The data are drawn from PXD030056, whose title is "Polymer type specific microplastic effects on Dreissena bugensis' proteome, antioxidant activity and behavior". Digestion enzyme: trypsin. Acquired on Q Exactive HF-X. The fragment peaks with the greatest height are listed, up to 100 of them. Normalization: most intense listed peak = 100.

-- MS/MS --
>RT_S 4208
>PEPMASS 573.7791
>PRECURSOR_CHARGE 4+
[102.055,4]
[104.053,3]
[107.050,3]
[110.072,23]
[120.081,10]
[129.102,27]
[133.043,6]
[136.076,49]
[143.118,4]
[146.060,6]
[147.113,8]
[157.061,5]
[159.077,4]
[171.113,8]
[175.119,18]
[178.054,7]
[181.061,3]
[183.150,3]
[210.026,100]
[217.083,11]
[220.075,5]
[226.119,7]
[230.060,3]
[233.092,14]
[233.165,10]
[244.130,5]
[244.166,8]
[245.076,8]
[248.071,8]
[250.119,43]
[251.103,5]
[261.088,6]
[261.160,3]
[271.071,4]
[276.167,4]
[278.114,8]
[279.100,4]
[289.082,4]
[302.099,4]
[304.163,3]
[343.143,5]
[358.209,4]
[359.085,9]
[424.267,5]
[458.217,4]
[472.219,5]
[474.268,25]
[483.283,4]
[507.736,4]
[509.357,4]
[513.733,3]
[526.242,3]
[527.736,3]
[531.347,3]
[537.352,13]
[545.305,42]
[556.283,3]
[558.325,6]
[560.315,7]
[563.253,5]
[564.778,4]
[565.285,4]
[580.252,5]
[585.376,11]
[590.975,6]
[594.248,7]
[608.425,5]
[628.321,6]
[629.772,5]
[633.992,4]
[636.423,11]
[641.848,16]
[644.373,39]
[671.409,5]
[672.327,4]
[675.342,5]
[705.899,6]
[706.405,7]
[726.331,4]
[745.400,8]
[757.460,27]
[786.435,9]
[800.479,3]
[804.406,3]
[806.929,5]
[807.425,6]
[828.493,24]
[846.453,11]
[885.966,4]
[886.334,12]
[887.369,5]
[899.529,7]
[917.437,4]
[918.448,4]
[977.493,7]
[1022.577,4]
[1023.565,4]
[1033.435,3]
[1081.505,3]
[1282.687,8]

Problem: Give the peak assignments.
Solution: 102.055 (imm E) | 110.072 (imm H) | 136.076 (imm Y) | 175.119 (y1+) | 250.119 (a2+) | 261.088 (b2-NH3+) | 278.114 (b2+) | 302.099 (int(DEG)) | 304.163 (y2+) | 474.268 (y4+) | 483.283 (y9++) | 526.242 (int(PYGHA)) | 545.305 (y5+) | 590.975 (y17+++) | 633.992 (y18+++) | 641.848 (y12++) | 644.373 (y6+) | 672.327 (y19+++) | 705.899 (y13++) | 706.405 (y13++ isotope) | 757.460 (y7+) | 806.929 (y15++) | 807.425 (y15++ isotope) | 828.493 (y8+) | 885.966 (y17++) | 1022.577 (y10+) | 1282.687 (y12+)

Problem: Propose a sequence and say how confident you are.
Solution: NYDEGTSDKPYGHALVAGIER (prob. 0.99)
Further peaks fit a co-eluting peptide: RGPLIVYNQDNGLTR, charge 3, m/z 572.65; its peaks: 276.167 (y2+) | 424.267 (b4+) | 537.352 (b5+) | 560.315 (y5+) | 636.423 (b6+) | 675.342 (y6+)